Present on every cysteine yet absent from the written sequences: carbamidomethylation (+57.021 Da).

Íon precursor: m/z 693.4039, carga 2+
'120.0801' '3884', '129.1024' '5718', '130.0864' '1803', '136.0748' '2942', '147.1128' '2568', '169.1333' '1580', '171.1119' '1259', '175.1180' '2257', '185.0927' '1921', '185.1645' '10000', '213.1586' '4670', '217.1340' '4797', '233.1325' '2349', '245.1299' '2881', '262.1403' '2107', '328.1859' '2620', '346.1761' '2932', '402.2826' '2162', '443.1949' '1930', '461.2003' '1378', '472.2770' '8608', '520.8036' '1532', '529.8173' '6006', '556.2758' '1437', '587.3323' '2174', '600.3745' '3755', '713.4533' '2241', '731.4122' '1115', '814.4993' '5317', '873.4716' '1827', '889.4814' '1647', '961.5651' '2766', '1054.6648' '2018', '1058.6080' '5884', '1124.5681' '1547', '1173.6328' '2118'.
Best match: VLDPFTIKPLDK (prob. 99%)
Modifications: none | Formula: C66H108N14O18 | Precursor mass error: -2.4 ppm | Explained intensity: 77% | Bonds covered: 9 of 11 | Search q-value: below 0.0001 | Protein: Transketolase (Tkt, P50137) | Protein positions: 531-542 | Neutral mass: 1384.793 Da
Fragment assignments:
147.11: y(1)
262.14: y(2)
472.28: y(4)
600.37: y(5)
713.45: y(6)
814.50: y(7)
961.57: y(8)
1058.61: y(9)
529.82: y(9)^2
1173.63: y(10)
587.33: y(10)^2
213.16: b(2)
328.19: b(3)
129.10: y(1)-H2O
130.09: y(1)-NH3
520.80: y(9)-H2O^2
185.16: a(2)
217.13: internal PF-CO
245.13: internal PF
346.18: internal PFT
461.20: internal DPFT
120.08: immonium F

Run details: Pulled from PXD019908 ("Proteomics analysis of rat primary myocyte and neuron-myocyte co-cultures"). Sample source (organism): Rattus norvegicus. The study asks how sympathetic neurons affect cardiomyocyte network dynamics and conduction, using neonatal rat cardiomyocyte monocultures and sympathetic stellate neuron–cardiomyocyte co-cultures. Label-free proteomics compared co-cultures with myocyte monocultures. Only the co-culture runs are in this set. The proteins underwent trypsin digestion. MS instrument: Q Exactive.